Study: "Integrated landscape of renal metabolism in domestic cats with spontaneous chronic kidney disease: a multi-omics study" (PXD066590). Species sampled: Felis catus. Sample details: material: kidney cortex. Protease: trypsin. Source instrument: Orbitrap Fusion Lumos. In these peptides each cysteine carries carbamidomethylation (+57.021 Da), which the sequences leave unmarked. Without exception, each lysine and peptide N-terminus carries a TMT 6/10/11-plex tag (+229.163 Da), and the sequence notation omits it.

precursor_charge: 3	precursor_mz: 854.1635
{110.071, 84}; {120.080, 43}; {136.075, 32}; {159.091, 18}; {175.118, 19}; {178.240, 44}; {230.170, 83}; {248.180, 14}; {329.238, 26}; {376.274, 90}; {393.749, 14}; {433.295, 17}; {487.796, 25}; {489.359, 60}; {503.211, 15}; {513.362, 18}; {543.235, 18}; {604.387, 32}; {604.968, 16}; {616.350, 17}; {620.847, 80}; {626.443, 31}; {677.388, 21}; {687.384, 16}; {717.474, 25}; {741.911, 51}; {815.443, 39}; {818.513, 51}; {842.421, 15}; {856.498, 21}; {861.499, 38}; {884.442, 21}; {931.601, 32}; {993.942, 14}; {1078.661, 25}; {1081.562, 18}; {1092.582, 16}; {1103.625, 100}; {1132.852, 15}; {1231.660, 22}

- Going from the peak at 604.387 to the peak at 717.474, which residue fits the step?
  gap=113.087; residue=leucine or isoleucine (L/I); residue mass=113.084

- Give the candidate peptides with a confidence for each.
  - VLFTGNLEHLEFITLDIK | very high, 99%

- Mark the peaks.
  b8 = 1103.625; y1 = 376.274; H immonium = 110.071; intact tag = 230.170; b9++ = 620.847; y2 = 489.359; b11++ = 741.911; y5 = 818.513; F immonium = 120.080; b12++ = 815.443; b6 = 861.499; y3 = 604.387; y6 = 931.601; b1 = 329.238; y4 = 717.474; y7 = 1078.661; b10++ = 677.388